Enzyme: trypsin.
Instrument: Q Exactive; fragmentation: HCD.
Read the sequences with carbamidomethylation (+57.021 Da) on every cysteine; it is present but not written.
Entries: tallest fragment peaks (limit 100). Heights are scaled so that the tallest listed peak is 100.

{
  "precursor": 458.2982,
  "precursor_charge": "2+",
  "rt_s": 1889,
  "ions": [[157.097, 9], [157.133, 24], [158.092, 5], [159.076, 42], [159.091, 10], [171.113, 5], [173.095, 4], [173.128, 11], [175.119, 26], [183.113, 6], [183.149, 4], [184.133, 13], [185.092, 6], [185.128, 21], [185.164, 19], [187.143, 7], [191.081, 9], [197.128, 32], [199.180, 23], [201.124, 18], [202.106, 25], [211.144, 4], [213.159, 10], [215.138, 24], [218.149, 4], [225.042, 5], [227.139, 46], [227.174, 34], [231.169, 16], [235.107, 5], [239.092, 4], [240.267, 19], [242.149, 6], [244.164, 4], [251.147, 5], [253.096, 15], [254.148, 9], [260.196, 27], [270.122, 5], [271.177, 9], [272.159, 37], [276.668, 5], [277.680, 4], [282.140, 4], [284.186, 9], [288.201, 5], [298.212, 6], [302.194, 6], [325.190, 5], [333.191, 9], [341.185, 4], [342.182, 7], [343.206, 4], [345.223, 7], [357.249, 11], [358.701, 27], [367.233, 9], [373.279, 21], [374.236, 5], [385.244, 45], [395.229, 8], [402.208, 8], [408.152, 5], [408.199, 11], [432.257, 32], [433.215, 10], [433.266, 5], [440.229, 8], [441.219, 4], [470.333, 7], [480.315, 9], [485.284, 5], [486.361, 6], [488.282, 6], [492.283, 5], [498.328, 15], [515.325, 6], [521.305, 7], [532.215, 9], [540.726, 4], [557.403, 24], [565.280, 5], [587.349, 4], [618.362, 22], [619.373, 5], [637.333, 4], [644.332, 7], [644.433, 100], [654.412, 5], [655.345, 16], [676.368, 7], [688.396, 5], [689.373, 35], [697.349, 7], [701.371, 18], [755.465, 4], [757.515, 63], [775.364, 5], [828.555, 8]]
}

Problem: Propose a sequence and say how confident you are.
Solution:
#1 SALSAILLK (secure, 99%)

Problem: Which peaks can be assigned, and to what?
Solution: 260.20 = y2, 373.28 = y3, 486.36 = y4, 557.40 = y5, 644.43 = y6, 757.52 = y7, 828.56 = y8, 159.08 = b2, 272.16 = b3, 254.15 = b3-H2O, 341.19 = b4-H2O, 244.16 = a3, 298.21 = internal AIL, 385.24 = internal LSAI

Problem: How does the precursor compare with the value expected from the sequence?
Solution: Calculated m/z 458.2973 implies an error of +1.9 ppm.

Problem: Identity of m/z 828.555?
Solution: The annotation at m/z 828.555 is y8, which stands for the last 8 residues (ALSAILLK), charge 1+.